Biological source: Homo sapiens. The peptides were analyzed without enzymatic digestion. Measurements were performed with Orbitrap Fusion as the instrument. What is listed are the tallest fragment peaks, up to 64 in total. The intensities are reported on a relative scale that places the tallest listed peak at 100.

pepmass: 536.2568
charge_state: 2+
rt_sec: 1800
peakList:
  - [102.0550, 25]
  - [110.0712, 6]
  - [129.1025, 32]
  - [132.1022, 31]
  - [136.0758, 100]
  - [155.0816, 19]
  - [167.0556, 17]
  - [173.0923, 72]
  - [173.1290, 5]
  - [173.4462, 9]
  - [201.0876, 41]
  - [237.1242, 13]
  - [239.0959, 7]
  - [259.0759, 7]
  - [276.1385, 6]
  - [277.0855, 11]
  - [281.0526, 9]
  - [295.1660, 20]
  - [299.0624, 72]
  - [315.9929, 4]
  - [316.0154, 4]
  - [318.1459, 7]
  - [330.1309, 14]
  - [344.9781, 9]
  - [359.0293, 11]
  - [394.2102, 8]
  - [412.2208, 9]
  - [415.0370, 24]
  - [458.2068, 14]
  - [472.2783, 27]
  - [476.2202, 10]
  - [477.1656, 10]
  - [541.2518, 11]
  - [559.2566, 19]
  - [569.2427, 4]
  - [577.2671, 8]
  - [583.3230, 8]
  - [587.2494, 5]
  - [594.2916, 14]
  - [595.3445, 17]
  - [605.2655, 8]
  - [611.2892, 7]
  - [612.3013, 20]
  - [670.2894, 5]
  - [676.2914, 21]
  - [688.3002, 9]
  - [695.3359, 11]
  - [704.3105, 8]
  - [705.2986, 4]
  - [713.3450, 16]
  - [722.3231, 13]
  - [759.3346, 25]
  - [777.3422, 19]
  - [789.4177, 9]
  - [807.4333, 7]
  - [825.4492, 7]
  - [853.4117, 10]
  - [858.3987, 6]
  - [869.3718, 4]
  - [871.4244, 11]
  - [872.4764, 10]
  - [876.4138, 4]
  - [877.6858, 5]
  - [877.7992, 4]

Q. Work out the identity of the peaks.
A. 102.0550: E immonium, 132.1022: y1, 136.0758: Y immonium, 173.0923: a2, 201.0876: b2, 259.0759: internal EM(ox)-H2O, 276.1385: internal M(ox)K, 277.0855: internal EM(ox), 295.1660: y2, 330.1309: b3, 476.2202: internal EM(ox)KA, 477.1656: b4, 577.2671: a5, 587.2494: b5-H2O, 595.3445: y5, 605.2655: b5, 612.3013: b6-CH4SO, 676.2914: b6, 713.3450: b7-CH4SO, 759.3346: b7-H2O, 777.3422: b7, 853.4117: y7-H2O, 871.4244: y7, 876.4138: b8-CH4SO

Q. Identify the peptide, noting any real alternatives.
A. AEEM(ox)KATYI (confidence 99%)

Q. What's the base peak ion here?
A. The peak at m/z 136.0758 is Y immonium: the immonium ion of tyrosine.

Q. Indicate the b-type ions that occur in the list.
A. b2, b3, b4, b5, b6 and b7.